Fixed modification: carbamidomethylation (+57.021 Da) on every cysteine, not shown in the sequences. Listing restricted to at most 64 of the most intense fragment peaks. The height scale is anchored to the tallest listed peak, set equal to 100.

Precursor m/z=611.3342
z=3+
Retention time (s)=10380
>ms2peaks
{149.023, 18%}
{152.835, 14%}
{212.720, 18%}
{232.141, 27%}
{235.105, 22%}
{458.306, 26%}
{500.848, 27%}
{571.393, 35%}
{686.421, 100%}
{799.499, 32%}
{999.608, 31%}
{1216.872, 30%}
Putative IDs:
1. SSALDDPFSILDLLLGR (confidence 90%)
PTMs: none | Matched intensity: 72% | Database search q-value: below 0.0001 | From protein: HCLS1-associated protein X-1 (Hax1, O35387) | Protein positions: 259-275 | Protein's organism: Mus musculus | Measured neutral mass: 1830.981 Da | Order taken from the database: S1-F8, S9-I10, G16-R17
Annotation: y2 232.141, internal FS 235.105, y4 458.306, y5 571.393, y6 686.421, y7 799.499, y9 999.608

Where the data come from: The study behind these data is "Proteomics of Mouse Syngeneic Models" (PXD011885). Sample organism: Mus musculus. Ten commonly used mouse syngeneic tumor models were characterised by proteomics, alongside genomics and transcriptomics, to compare them with human tumors for immuno-oncology model selection. Cells grown in vitro and tumors grown in immunocompetent strain-matched mice were split into membrane-enriched and soluble fractions. These runs are membrane fractions, one per model. Proteins were digested with trypsin. Precursors were fragmented using HCD; instrument: Q Exactive.